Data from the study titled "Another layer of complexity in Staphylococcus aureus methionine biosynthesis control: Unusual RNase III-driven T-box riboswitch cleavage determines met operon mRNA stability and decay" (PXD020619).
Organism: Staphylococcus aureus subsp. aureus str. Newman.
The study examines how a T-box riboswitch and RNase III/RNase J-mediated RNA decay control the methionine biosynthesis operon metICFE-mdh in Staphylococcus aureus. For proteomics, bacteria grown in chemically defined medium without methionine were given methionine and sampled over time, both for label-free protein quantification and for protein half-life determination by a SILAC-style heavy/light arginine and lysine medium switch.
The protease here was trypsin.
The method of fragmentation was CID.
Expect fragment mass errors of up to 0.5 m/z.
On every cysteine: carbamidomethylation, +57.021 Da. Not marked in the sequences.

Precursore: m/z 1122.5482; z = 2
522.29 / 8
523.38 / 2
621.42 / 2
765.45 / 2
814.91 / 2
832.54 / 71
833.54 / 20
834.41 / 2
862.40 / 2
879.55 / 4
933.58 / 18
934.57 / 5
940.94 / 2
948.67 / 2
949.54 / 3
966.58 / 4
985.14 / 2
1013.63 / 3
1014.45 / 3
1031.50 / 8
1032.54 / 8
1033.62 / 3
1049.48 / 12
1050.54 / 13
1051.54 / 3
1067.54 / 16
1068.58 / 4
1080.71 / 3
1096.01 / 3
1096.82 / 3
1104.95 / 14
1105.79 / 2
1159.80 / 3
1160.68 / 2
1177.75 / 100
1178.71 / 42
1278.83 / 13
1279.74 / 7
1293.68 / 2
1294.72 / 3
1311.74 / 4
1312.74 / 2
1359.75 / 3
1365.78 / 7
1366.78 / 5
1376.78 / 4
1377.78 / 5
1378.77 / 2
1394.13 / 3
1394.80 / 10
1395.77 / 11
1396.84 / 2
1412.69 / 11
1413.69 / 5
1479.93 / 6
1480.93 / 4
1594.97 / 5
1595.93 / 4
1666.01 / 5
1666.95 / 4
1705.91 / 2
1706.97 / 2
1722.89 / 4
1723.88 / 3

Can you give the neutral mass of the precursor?
Using (m/z − 1.00728) × 2, the mass is 2243.082 Da.

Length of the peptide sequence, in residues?
It contains 20 residues.

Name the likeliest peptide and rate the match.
{"YISSQADNSTPFTPNVSLFR": "near certain"}

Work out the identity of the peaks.
y4 at 522.29, y4 M+1 at 523.38, y5 at 621.42, b7 at 765.45, y7 at 832.54, y7 M+1 at 833.54, b8-NH3 at 862.40, b8 at 879.55, y8 at 933.58, y8 M+1 at 934.57, b9-NH3 at 949.54, b9 at 966.58, b10-H2O at 1049.48, b10-NH3 at 1050.54, b10-NH3 M+1 at 1051.54, b10 at 1067.54, b10 M+1 at 1068.58, y9 at 1080.71, y10-H2O at 1159.80, y10 at 1177.75, y10 M+1 at 1178.71, y11 at 1278.83, y11 M+1 at 1279.74, b12-H2O at 1293.68, b12-NH3 at 1294.72, b12 at 1311.74, b12 M+1 at 1312.74, y12 at 1365.78, y12 M+1 at 1366.78, b13-H2O at 1394.80, b13-NH3 at 1395.77, b13-NH3 M+1 at 1396.84, b13 at 1412.69, b13 M+1 at 1413.69, y13 at 1479.93, y13 M+1 at 1480.93, y14 at 1594.97, y14 M+1 at 1595.93, y15 at 1666.01, y15 M+1 at 1666.95, b16-NH3 at 1705.91, b16-NH3 M+1 at 1706.97, b16 at 1722.89, b16 M+1 at 1723.88

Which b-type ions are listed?
b7, b8, b9, b10, b12, b13 and b16.

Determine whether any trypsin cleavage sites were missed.
The peptide contains none.

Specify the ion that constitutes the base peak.
Peak at m/z 1177.75, assigned y10: the last 10 residues (PFTPNVSLFR), charge 1+.